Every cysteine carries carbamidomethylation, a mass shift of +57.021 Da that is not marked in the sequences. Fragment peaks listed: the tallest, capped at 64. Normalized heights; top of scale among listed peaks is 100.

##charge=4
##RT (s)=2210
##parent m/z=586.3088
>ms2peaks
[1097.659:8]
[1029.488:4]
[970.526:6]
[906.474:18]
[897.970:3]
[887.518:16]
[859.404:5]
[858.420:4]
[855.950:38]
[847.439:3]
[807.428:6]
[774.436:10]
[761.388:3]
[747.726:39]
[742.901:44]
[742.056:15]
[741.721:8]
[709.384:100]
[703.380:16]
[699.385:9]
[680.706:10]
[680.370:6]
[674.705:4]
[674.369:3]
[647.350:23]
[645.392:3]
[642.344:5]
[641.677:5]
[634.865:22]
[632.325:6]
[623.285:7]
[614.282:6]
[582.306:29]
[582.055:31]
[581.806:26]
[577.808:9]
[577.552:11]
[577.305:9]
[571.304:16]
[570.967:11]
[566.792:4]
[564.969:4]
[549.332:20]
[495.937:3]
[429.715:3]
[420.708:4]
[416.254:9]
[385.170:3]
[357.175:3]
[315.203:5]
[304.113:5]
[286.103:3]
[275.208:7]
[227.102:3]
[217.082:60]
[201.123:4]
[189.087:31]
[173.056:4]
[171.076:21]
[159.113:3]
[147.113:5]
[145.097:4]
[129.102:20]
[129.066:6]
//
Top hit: TDSVKTPESEGNPLLEQLEKK [0.99]
Mods: none
Theoretical neutral mass: 2341.2013 Da
Precursor error: +2.1 ppm
Explained intensity: 81%
Precursor neutral mass: 2341.206 Da
Order taken from the database: G11-N12, P13-L14, Q17-E19
Marked peaks:
| m/z | ion |
|---|---|
| 709.384 | y19^3 |
| 217.082 | b2 |
| 742.901 | y13^2 |
| 747.726 | y20^3 |
| 855.950 | y15^2 |
| 189.087 | a2 |
| 582.055 | p-17^4 |
| 582.306 | p-17^4 M+1 |
| 581.806 | p-18^4 |
| 647.350 | y17^3 |
| 634.865 | y11^2 |
| 549.332 | y9^2 |
| 129.102 | y1-18 |
| 906.474 | y16^2 |
| 887.518 | y7 |
| 571.304 | y15^3 M+1 |
| 570.967 | y15^3 |
| 774.436 | y6 |
| 680.706 | y18^3 M+1 |
| 416.254 | internal SVKT |
| 699.385 | y12^2 |
| 1097.659 | y9 |
| 623.285 | b12^2 |
| 275.208 | y2 |
| 680.370 | y18^3 |
| 632.325 | b6 |
| 614.282 | b12-18^2 |
| 970.526 | y17^2 |
| 807.428 | y14^2 |
| 304.113 | b3 |
| 315.203 | internal SVK |
| 147.113 | y1 |
| 420.708 | b8-18^2 |
| 858.420 | b8 |
| 385.170 | b4-18 |
| 286.103 | b3-18 |
| 645.392 | y5 |
| 227.102 | internal PE |
| 847.439 | y15-17^2 |
| 429.715 | b8^2 |

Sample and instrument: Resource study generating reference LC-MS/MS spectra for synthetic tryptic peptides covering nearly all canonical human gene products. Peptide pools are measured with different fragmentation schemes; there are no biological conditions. Sample conditions: run type: standard. MS2 fragmentation method: HCD. No biological sample was used; the peptides were synthesised.